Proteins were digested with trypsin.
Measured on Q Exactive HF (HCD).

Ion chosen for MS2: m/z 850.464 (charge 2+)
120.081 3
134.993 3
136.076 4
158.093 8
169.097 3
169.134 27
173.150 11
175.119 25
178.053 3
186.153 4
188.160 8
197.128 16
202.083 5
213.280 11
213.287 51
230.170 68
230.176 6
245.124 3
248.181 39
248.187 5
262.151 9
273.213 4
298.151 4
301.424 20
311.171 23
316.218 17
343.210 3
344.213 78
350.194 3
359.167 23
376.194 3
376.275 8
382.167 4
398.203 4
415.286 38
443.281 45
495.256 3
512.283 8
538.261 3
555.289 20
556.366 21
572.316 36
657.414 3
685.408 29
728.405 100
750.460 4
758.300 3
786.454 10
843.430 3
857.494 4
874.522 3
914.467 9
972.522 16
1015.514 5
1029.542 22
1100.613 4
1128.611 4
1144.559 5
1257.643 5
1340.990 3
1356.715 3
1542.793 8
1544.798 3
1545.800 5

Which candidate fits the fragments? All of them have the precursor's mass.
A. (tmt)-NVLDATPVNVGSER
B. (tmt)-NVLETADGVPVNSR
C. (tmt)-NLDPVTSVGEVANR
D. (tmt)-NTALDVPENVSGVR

Choice B ((tmt)-NVLETADGVPVNSR). How many b and y ions does each candidate match? 8 for A, 20 for B, 5 for C and 3 for D.

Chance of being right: 0.99
What each peak is: 175.119 [y1], 262.151 [y2], 376.194 [y3], 572.316 [y5], 728.405 [y7], 843.430 [y8], 914.467 [y9], 1015.514 [y10], 1144.559 [y11], 1257.643 [y12], 1356.715 [y13], 344.213 [b1], 443.281 [b2], 556.366 [b3], 685.408 [b4], 786.454 [b5], 857.494 [b6], 972.522 [b7], 1029.542 [b8], 1128.611 [b9], 158.093 [y1-NH3], 245.124 [y2-NH3], 359.167 [y3-NH3], 555.289 [y5-NH3], 316.218 [a1], 415.286 [a2], 657.414 [a4], 1100.613 [a9], 169.134 [internal-VP-CO], 197.128 [internal-VP], 202.083 [internal-NS], 311.171 [internal-PVN], 398.203 [internal-PVNS], 230.170 [whole tag]